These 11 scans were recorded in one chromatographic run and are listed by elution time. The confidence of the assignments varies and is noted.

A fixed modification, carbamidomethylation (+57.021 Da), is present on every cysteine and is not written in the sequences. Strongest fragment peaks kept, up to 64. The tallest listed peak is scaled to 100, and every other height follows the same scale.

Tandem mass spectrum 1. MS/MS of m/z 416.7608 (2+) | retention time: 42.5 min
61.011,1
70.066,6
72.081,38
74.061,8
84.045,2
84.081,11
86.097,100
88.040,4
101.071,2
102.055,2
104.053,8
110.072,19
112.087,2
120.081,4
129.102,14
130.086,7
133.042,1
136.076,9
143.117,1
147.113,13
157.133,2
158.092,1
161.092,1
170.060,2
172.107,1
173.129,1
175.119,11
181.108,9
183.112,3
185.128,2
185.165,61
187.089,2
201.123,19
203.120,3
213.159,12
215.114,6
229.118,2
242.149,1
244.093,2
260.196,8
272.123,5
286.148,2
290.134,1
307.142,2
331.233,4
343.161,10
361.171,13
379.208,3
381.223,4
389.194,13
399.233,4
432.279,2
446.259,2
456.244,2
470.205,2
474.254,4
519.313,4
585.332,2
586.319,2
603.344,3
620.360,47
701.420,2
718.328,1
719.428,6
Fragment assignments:
147.11,y(1) +K
260.20,y(2) +I
331.23,y(3) +A
432.28,y(4) +T
519.31,y(5) +S
620.36,y(6) +T
719.43,y(7) +V
213.16,b(2) +LV
129.10,y(1)-H2O
130.09,y(1)-NH3
701.42,y(7)-H2O
185.17,a(2)
157.13,int AI-CO
173.13,int VT-CO
183.11,int VT-H2O
185.13,int AI
201.12,int VT
272.12,int TST-H2O
290.13,int TST
361.17,int TSTA
72.08,imm V
74.06,imm T
84.08,imm K-NH3
86.10,imm L/I
Call: LVTSTAIK (very strong, 99%)

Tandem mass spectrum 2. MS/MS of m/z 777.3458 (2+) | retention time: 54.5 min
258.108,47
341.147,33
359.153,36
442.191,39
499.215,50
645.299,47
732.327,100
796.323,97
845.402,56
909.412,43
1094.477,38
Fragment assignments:
796.32,y(7)
909.41,y(8) +L
1094.48,y(10) +GQ
258.11,b(2) +[+43.0058]-DV
359.15,b(3) +T
845.40,b(8)
732.33,y(7)-CH4SO
341.15,b(3)-H2O
442.19,b(4)-H2O
499.22,b(5)-H2O
Call: [+43.0058]-DVTTGQLSGESNM[+15.9949]R (weak, 40%)

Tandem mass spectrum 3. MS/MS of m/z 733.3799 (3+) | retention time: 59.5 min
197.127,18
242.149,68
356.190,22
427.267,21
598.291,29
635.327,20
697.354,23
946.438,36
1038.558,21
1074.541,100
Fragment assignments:
635.33,y(6)
1074.54,y(11)
242.15,b(2) +LQ
356.19,b(3) +N
697.35,b(8)
197.13,int PV
Call: LQNVGGGAAAAAAAPVAGDTGDSKK picked at isotope +1 (weak, 60%)

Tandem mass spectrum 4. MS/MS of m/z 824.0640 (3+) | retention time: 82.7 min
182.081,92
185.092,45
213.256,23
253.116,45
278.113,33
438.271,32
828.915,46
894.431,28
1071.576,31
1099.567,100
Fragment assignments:
182.08,y(1) +Y
253.12,y(2) +A
1099.57,b(10)
828.92,b(17)^2+
894.43,b(18)^2+ +M
1071.58,a(10)
185.09,int PS
Call: DTLKRPDSSVPSSGTAGMVETTAY (weak, 60%)

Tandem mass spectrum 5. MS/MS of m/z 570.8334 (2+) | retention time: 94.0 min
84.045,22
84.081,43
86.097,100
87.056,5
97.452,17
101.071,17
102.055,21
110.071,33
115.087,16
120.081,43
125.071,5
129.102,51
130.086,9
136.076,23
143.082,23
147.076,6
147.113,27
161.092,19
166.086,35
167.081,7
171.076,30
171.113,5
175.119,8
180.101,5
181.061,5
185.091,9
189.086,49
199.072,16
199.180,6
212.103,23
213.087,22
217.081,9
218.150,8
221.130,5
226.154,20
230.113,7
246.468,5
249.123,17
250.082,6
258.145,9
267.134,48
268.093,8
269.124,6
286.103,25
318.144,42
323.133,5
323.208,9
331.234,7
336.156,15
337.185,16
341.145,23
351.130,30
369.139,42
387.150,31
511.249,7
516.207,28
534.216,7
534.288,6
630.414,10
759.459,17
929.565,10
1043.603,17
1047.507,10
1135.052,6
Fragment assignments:
147.11,y(1) +K
218.15,y(2) +A
331.23,y(3) +I
630.41,y(6) +VSI
759.46,y(7) +E
929.57,y(9) +GL
1043.60,y(10) +N
212.10,b(2) +PN
269.12,b(3) +G
511.25,b(5) +LE
129.10,y(1)-H2O
130.09,y(1)-NH3
84.05,imm E-H2O
84.08,imm K-NH3
86.10,imm L/I
87.06,imm N
102.06,imm E
Call: PNGLEVSIIAK (strong, 95%)

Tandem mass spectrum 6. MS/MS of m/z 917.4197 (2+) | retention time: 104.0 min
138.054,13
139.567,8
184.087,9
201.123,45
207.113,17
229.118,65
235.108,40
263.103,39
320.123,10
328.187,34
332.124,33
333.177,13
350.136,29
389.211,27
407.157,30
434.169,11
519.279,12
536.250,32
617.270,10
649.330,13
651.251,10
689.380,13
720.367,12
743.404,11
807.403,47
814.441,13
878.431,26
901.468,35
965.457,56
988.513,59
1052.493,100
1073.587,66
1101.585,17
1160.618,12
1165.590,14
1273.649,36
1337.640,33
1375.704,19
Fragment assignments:
389.21,y(4)
536.25,y(5) +M[+15.9949]
649.33,y(6) +I
720.37,y(7) +A
807.40,y(8) +S
878.43,y(9) +A
965.46,y(10) +S
1052.49,y(11) +S
1165.59,y(12) +L
1337.64,y(14) +GD
263.10,b(2) +FD
350.14,b(3) +S
201.12,y(2)-NH3
743.40,y(8)-CH4SO
814.44,y(9)-CH4SO
901.47,y(10)-CH4SO
1101.59,y(12)-CH4SO
332.12,b(3)-H2O
651.25,b(6)-H2O
235.11,a(2)
229.12,int DL
320.12,int FGD
407.16,int DSFG
Call: FDSFGDLSSASAIM[+15.9949]GNAK (very strong, 99%)

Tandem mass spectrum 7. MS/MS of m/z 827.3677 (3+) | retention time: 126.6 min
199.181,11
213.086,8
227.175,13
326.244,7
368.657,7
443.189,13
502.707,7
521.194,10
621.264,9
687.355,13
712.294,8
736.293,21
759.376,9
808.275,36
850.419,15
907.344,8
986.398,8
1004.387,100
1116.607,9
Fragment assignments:
521.19,y(4)
808.28,y(7) +GDD
907.34,y(8) +V
1004.39,y(9) +P
502.71,y(9)^2+
759.38,b(7)
986.40,y(9)-H2O
213.09,int PD
621.26,int PVGDDH
Call: MSVQLEASPDFTAVPVGDDHDSY (weak, 60%)

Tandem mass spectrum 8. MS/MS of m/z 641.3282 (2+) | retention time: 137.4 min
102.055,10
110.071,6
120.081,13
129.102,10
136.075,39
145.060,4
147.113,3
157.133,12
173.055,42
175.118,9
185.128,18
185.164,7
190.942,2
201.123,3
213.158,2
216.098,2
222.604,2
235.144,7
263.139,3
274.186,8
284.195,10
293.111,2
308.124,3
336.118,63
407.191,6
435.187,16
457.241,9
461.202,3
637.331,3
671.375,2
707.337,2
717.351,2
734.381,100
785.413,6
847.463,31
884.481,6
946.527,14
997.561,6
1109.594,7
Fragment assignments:
175.12,y(1) +R
274.19,y(2) +V
637.33,y(5) +SFE
734.38,y(6) +P
847.46,y(7) +L
946.53,y(8) +V
1109.59,y(9) +Y
173.06,b(1) +[+43.0058]-E
336.12,b(2) +Y
435.19,b(3) +V
717.35,y(6)-NH3
145.06,a(1)
308.12,a(2)
407.19,a(3)
185.16,int VL-CO
213.16,int VL
235.14,int YV-CO
263.14,int YV
461.20,int PSFE
102.06,imm E
120.08,imm F
136.08,imm Y
Call: [+43.0058]-EYVLPSFEVR (strong, 90%)

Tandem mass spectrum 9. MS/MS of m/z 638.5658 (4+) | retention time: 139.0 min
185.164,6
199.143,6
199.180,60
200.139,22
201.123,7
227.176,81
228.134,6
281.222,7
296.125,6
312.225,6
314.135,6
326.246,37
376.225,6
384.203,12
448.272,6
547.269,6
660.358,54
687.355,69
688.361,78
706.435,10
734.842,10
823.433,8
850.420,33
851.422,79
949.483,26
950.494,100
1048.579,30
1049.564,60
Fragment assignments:
448.27,y(4)
823.43,y(7) +YPD
384.20,b(3) +VFH
547.27,b(4) +Y
660.36,b(5) +L
734.84,b(12)^2+
Call: VFHYLEAGNHWNIFYPDTLSK (moderate, 75%)

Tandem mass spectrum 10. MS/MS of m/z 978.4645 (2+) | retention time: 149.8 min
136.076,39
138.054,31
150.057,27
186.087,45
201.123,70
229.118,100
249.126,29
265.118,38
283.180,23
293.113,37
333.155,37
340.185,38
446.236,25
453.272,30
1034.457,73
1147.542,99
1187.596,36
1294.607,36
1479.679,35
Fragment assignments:
150.06,y(1) +M
249.13,y(2) +V
293.11,b(2) +YE
1034.46,b(8)
1147.54,b(9) +L
1294.61,b(10) +F
1479.68,b(12) +GQ
265.12,a(2)
186.09,int GQ
201.12,int VE-CO
229.12,int VE
333.16,int FGQ
340.19,int PLE
446.24,int LFGQ
136.08,imm Y
Call: YECNKPLELFGQVEVM (strong, 90%)

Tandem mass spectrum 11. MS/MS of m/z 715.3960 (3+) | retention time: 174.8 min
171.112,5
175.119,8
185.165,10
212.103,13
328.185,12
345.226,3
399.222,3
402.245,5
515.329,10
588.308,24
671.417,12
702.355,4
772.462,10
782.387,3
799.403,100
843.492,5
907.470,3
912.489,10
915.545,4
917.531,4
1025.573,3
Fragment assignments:
175.12,y(1) +R
588.31,y(5)
702.36,y(6) +N
799.40,y(7) +P
912.49,y(8) +I
1025.57,y(9) +L
328.19,b(3) +LVD
917.53,b(8)
185.17,a(2)
212.10,int PN
Call: LVDIVTYLMALIPNPSTQR (strong, 90%)

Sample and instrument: The protein sample was treated with trypsin for digestion. Analysis was carried out on Q Exactive Plus.